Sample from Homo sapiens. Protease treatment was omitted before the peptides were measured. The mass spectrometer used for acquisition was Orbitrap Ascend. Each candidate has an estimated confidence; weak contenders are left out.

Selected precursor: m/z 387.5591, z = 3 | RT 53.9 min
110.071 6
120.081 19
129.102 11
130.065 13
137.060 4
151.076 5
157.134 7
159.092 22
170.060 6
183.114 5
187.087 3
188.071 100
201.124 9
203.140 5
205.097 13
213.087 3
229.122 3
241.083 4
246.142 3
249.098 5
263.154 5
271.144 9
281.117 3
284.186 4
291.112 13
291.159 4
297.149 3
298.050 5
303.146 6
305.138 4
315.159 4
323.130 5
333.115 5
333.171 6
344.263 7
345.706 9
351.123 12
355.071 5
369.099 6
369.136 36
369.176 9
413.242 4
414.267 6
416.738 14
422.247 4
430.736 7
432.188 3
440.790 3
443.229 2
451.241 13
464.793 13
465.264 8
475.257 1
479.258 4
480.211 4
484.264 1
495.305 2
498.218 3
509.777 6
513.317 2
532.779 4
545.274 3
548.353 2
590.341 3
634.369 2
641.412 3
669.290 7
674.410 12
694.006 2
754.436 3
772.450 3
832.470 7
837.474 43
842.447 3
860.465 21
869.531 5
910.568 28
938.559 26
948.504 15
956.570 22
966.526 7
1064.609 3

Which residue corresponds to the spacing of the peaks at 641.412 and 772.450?
Spacing 131.038 -> methionine (M), residue mass 131.040.

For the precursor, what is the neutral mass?
That works out to 1159.655 Da: (m/z − 1.00728) × 3.

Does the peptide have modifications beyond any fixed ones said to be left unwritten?
No, none to report.

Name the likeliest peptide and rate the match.
EVRKKMALW [99%]

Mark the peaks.
205.097 y1
229.122 b2
513.317 b4
641.412 b5
772.450 b6
422.247 b7++
956.570 b8
187.087 y1-H2O
495.305 b4-H2O
754.436 b6-H2O
413.242 b7-H2O++
938.559 b8-H2O
201.124 a2
159.092 W immonium

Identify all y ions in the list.
y1.

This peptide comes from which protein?
Multiple epidermal growth factor-like domains protein 8 (MEGF8, Q7Z7M0), residues 1754 to 1762.

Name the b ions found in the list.
b2, b4, b5, b6, b7 and b8.